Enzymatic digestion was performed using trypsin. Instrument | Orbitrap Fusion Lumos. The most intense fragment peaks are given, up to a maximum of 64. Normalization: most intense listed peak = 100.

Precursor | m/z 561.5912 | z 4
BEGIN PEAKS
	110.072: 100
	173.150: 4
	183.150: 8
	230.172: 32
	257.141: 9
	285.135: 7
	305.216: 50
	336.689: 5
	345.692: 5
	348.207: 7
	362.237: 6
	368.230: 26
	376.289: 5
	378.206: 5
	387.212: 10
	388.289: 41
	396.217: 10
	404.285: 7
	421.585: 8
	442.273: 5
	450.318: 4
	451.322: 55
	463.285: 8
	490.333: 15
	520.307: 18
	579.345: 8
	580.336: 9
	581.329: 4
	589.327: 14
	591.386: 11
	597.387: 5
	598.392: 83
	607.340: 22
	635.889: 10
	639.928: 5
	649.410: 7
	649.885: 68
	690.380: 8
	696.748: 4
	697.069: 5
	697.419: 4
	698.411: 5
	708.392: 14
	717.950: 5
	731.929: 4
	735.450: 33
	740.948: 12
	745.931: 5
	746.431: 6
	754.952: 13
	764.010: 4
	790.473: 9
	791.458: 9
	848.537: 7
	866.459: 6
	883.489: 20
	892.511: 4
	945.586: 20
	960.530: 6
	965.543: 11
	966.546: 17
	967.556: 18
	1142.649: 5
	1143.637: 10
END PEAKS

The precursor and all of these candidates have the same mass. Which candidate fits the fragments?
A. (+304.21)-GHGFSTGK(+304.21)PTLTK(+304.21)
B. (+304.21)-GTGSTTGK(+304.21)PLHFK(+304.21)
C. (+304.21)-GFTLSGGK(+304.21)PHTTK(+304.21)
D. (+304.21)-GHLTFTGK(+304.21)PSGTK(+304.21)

Candidate B: (+304.21)-GTGSTTGK(+304.21)PLHFK(+304.21). Matched b and y ions per candidate: 2 for A, 15 for B, 3 for C and 2 for D.

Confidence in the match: very high, 99%
Fragment annotation: 451.322 is y(1) | 598.392 is y(2) | 735.450 is y(3) | 368.230 is y(3)^2 | 848.537 is y(4) | 945.586 is y(5) | 362.237 is b(1) | 463.285 is b(2) | 520.307 is b(3) | 607.340 is b(4) | 708.392 is b(5) | 866.459 is b(7) | 649.885 is b(8)^2 | 698.411 is b(9)^2 | 754.952 is b(10)^2 | 589.327 is b(4)-H2O | 690.380 is b(5)-H2O | 579.345 is a(4) | 257.141 is HF-CO internal | 285.135 is HF internal | 348.207 is PLH internal | 490.333 is GK(+304.21) internal | 591.386 is TGK(+304.21) internal | 110.072 is imm H | 305.216 is cleaved tag